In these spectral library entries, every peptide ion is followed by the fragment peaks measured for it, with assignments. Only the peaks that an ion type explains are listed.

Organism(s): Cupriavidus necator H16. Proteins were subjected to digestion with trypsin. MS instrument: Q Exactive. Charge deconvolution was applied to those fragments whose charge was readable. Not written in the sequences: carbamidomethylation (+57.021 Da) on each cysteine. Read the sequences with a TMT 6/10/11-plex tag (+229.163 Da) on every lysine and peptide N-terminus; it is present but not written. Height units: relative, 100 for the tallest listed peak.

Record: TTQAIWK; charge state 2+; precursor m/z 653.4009
(159.092,4) (immonium W)
(230.171,80) (whole tag)
(303.224,4) (a1)
(331.219,9) (b1)
(376.277,26) (y1)
(432.269,5) (b2)
(560.325,8) (b3)
(562.357,17) (y2)
(603.369,3) (a4)
(631.359,15) (b4)
(675.441,6) (y3)
(716.450,3) (a5)
(744.447,14) (b5)
(746.477,6) (y4)
(874.536,3) (y5)
(930.523,3) (b6)
(975.584,5) (y6)
(1305.794,100) (precursor)
Match probability: 0.99

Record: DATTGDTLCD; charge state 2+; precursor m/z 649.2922
(133.044,64) (immonium C(cam))
(134.046,11) (y1)
(230.172,35) (whole tag)
(256.096,12) (int TGD-H2O)
(274.106,6) (int TGD)
(276.067,25) (y2-H2O)
(294.077,74) (y2)
(345.199,17) (b1)
(388.242,7) (a2)
(416.236,24) (b2)
(499.274,5) (b3-H2O)
(517.284,24) (b3)
(590.338,4) (a4)
(600.321,5) (b4-H2O)
(618.332,19) (b4)
(675.354,16) (b5)
(790.381,100) (b6)
(863.433,17) (a7)
(873.418,44) (b7-H2O)
(891.429,72) (b7)
(976.518,15) (a8)
(986.503,6) (b8-H2O)
(1004.514,12) (b8)
Match probability: 0.99

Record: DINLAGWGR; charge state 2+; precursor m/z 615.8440
(112.088,14) (immonium R-NH3)
(158.093,14) (y1-NH3)
(159.092,51) (immonium W)
(175.120,42) (y1)
(215.115,10) (y2-NH3)
(230.171,100) (whole tag)
(232.141,6) (y2)
(345.198,40) (b1)
(430.288,8) (a2)
(458.282,11) (b2)
(546.278,8) (y5)
(572.325,28) (b3)
(657.415,11) (a4)
(685.410,19) (b4)
(756.443,19) (b5)
(773.404,10) (y7)
(813.468,28) (b6)
(886.491,31) (y8)
Match probability: 0.99